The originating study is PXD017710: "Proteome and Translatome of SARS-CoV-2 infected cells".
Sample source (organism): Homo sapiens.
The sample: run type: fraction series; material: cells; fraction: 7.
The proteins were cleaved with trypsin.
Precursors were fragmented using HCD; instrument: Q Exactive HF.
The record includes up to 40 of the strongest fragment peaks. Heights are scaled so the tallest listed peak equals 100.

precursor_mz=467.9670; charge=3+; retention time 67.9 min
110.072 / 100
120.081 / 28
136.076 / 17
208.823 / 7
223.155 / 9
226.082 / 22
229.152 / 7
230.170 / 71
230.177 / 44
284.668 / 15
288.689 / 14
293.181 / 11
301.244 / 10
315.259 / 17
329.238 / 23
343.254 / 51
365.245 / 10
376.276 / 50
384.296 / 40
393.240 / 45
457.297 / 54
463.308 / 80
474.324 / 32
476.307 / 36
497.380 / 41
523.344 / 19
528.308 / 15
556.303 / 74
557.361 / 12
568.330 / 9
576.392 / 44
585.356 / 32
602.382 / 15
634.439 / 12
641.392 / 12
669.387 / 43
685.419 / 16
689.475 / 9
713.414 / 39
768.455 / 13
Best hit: [+229.1629]-LNQQLLSK[+229.1629]
Match confidence: confident
Modified residues: a TMT 6/10/11-plex tag on the N-terminus and a TMT 6/10/11-plex tag on K8; Elemental formula: C57[13C]8H114N14[15N]2O17; Theoretical neutral mass: 1400.8757 Da; Error: +2.5 ppm; Explained intensity: 41%; Bond coverage: 7 of 7; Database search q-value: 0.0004; Taxon: Homo sapiens; Measured neutral mass: 1400.879 Da; Order not shown by the fragments: none
Ions assigned:
463.308: y2+
230.170: whole tag
457.297: b2+
343.254: b1+
376.276: y1+
576.392: y3+
713.414: b4+
585.356: b3+
315.259: a1+
685.419: a4+
557.361: a3+
689.475: y4+
568.330: b3-NH3+
223.155: y2-H2O++